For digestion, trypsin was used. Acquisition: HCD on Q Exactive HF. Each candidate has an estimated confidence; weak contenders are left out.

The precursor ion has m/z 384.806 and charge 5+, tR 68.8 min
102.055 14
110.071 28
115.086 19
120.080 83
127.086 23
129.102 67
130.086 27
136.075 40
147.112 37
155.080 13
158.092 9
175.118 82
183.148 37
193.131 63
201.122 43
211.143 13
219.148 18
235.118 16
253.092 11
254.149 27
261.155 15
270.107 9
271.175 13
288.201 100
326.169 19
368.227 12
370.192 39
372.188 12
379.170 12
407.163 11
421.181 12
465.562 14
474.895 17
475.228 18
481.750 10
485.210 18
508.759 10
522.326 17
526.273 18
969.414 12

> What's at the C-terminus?
R = arginine.

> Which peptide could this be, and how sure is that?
{"GPDHPHEAQKPLDLPIR": "99%"}

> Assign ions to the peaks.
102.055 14 imm E
110.071 28 imm H
115.086 19 unknown
120.080 83 unknown
127.086 23 a(2)
129.102 67 unknown
130.086 27 unknown
136.075 40 unknown
147.112 37 unknown
155.080 13 b(2)
158.092 9 y(1)-NH3
175.118 82 y(1)
183.148 37 unknown
193.131 63 y(3)^2
201.122 43 unknown
211.143 13 unknown
219.148 18 unknown
235.118 16 unknown
253.092 11 unknown
254.149 27 unknown
261.155 15 unknown
270.107 9 b(3)
271.175 13 y(2)-NH3
288.201 100 y(2)
326.169 19 internal PLD
368.227 12 y(3)-NH3
370.192 39 unknown
372.188 12 unknown
379.170 12 a(4)
407.163 11 b(4)
421.181 12 b(8)^2
465.562 14 unknown
474.895 17 b(13)^3
475.228 18 b(13)^3+i
481.750 10 unknown
485.210 18 b(9)^2
508.759 10 unknown
522.326 17 unknown
526.273 18 unknown
969.414 12 b(9)